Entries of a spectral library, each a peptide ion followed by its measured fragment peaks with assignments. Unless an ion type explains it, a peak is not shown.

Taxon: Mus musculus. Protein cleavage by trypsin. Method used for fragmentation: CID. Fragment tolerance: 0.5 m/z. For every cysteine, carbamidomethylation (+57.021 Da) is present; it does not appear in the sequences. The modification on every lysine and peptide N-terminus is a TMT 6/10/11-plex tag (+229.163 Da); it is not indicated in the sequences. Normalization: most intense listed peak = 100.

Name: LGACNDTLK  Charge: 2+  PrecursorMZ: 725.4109
1107.56|100 <y8>
1074.50|48 <b8>
1056.51|6 <b8-H2O>
1050.45|14 <y7>
979.45|30 <y6>
843.42|5 <b6-NH3>
819.30|24 <y5>
745.39|7 <b5>
716.32|75 <parent-H2O²⁺>
631.33|14 <b4>
603.25|4 <a4>
591.28|2 <y3 13C>
590.32|13 <y3>
490.20|3 <y2 13C>
489.36|20 <y2>
471.27|23 <b3>
443.24|6 <a3>
400.27|17 <b2>
377.15|2 <y1 13C>
376.28|58 <y1>
343.34|31 <b1>
315.32|14 <a1>
Probability correct: 0.99

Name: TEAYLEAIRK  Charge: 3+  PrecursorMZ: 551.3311
1008.18|3 <b7 13C>
1007.19|5 <b7>
936.21|21 <b6>
808.14|7 <b5 13C>
807.12|12 <b5>
695.10|10 <b4 13C>
694.10|22 <b4>
661.84|11 <y9²⁺>
638.96|20 <b9²⁺>
629.36|4 <y3-NH3 13C>
628.20|13 <y3-NH3>
597.01|36 <y8²⁺>
545.47|33 <parent-H2O³⁺>
532.14|8 <y2>
515.22|17 <y2-NH3>
377.25|4 <y1 13C>
376.17|28 <y1>
358.91|100 <y4²⁺ or y1-NH3>
Probability correct: 0.99